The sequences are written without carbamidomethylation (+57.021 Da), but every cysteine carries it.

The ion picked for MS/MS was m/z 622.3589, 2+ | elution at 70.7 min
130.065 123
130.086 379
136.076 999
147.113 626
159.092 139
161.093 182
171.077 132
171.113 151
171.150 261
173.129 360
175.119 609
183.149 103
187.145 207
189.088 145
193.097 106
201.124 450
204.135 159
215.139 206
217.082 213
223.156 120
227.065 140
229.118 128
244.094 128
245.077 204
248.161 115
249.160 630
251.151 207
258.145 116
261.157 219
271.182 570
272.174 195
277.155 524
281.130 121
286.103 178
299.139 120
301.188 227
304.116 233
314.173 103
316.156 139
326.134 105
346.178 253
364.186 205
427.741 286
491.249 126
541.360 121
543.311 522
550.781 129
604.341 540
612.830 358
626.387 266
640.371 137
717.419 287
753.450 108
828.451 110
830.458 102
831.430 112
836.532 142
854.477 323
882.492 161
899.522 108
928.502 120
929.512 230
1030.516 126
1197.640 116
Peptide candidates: {"IYIHILTEGGK": "almost certain"}
Mods: none | Monoisotopic mass: 1242.6972 Da | Mass error: +4.8 ppm | Share of listed intensity explained: 31% | Backbone bonds with an ion: 7 of 10 | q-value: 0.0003 | Source protein: Vinculin (A0A8R2M8N6) | Position in protein: 210-220 | Observed mass: 1242.703 Da
Explained peaks:
147.113 y1
204.135 y2
261.157 y3
491.249 y5
717.419 y7
854.477 y8
427.741 y8++
277.155 b2
130.086 y1-NH3
249.160 a2
244.094 internal EGG
136.076 imm. Y

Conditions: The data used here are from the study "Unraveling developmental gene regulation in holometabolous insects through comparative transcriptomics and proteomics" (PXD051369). Species sampled: Bombyx mori. The sample: material: whole animal; time: pupa, day 3 post-pupation; stage: pupa. The sample was digested using trypsin. Instrument: Orbitrap Exploris 480; fragmentation: HCD.